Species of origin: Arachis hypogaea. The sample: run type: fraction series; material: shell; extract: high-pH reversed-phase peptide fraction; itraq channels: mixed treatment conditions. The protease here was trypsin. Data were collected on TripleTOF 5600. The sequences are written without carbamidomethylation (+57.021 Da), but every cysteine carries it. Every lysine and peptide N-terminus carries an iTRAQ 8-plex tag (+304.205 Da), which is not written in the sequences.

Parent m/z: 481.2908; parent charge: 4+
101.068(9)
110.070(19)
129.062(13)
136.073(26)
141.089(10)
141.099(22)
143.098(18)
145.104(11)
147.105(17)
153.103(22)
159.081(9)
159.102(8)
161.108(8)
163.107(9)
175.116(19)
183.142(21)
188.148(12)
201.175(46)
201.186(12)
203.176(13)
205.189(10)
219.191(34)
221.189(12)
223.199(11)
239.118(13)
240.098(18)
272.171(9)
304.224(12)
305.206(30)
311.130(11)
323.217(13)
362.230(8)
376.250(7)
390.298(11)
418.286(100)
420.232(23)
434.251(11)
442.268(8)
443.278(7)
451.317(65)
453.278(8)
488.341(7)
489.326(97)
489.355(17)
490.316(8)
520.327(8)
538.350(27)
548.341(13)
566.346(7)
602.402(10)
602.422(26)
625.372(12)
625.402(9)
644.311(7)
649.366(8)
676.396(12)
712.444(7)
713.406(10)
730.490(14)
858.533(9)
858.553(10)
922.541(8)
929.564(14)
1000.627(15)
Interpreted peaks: b2 = 489.326, y1 = 451.317, y2 = 538.350, b3 = 602.422, b7 = 1000.627, b4 = 730.490, b6 = 929.564, y3 = 625.372, a1 = 390.298, b5 = 858.533, y6 = 922.541
Rank 1: LALQQAAPLSSSK, 0.99
Mods: only the fixed ones
Formula: C71[13C]14H148N22[15N]2O25
Calculated mass: 1921.1458 Da
Error: -6.1 ppm
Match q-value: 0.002
Source protein: Protein argonaute (Ahy_A03g016983, A0A445E4X2)
Residues: 82-94
Residues whose order the peaks leave open: L1-A2, P8-S10